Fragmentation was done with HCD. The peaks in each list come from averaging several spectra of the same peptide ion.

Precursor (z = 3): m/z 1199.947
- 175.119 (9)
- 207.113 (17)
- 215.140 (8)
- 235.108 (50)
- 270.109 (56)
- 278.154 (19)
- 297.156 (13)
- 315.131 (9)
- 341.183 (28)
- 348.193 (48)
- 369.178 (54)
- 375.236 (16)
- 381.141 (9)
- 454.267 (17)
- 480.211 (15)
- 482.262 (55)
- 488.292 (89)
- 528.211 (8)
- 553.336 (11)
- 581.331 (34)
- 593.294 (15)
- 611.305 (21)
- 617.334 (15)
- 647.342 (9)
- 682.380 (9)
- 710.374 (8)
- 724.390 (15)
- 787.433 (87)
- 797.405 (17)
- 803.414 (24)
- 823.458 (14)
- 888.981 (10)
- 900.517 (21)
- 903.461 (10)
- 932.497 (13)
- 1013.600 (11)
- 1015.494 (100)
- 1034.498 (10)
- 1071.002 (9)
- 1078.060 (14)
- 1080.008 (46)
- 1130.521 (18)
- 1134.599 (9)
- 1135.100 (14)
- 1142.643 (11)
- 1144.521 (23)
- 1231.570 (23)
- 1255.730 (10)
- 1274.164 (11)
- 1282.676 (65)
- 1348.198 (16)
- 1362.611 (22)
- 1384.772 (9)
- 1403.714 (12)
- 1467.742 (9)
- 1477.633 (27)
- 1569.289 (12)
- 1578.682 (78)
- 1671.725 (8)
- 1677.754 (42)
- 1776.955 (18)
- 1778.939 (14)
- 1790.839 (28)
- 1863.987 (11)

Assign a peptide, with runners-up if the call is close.
SFILGEQQMPAQLYQSPTGHELEIIPLSDISR
Assignment confidence: 0.99
Could also be: none

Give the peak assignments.
787.433 y7+; 1282.676 y23++; 235.108 b2+; 348.193 b3+; 900.517 y8+; 1776.955 y16+; 207.113 a2+; 1348.198 y24++; 375.236 y3+; 1135.100 y20++ iso1; 1078.060 y19++; 297.156 internal PAQ; 932.497 y17++; 1569.289 y28++; 1403.714 y25-NH3++; 1863.987 y17+; 1274.164 y23-NH3++; 1142.643 y10+; 1013.600 y9+; 903.461 b8+; 1034.498 b9+; 1255.730 y11+; 888.981 y16++; 1467.742 y26-NH3++; 1134.599 y20++; 1384.772 y12+; 647.342 b6+; 175.119 y1+; 315.131 internal GEQ

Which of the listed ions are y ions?
y1, y3, y7, y8, y9, y10, y11, y12, y16, y17, y19, y20, y23, y24 and y28.

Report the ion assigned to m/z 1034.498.
The peak at m/z 1034.498 is b9+: the first 9 residues (SFILGEQQM), charge 1+.

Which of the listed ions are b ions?
b2, b3, b6, b8 and b9.